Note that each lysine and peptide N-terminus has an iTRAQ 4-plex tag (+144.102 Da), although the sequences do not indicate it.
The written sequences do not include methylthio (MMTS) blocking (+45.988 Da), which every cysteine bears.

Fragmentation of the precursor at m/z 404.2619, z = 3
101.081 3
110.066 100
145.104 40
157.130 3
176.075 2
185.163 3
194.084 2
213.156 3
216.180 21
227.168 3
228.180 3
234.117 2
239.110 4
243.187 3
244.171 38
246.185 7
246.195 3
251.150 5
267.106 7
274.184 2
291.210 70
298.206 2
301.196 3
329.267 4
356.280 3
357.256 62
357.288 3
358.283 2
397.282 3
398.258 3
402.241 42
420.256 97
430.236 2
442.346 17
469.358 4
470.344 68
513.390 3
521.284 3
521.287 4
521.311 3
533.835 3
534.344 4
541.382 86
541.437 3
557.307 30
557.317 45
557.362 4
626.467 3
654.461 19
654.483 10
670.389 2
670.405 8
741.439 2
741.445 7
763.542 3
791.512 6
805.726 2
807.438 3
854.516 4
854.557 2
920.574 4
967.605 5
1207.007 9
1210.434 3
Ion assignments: y1 +K = 291.210, y2 +E = 420.256, y3 +H = 557.317, y4 +L = 670.405, y5 +A = 741.439, y6 +I = 854.516, y7 +L = 967.605, b2 +VL = 357.256, b3 +I = 470.344, b4 +A = 541.382, b5 +L = 654.461, b6 +H = 791.512, b7 +E = 920.574, y1-NH3 = 274.184, y2-H2O = 402.241, a1 = 216.180, a2 = 329.267, a3 = 442.346, a4 = 513.390, a5 = 626.467, precursor-H2O^3+ = 398.258, LH internal = 251.150, HE internal = 267.106
Peptide call: VLIALHEK [firm, 99%]
Modifications: only the fixed ones
Monoisotopic mass: 1209.7689 Da
Error: -4.1 ppm
Explained intensity: 63%
Bond coverage: 7 of 7
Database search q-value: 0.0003
Measured neutral mass: 1209.764 Da

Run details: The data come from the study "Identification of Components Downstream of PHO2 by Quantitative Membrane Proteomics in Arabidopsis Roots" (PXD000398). The sample under study is from Arabidopsis thaliana. Sample details: material: root; fraction: SCX fraction 48. The digesting enzyme was trypsin. Mass spectrometer used: TripleTOF 5600.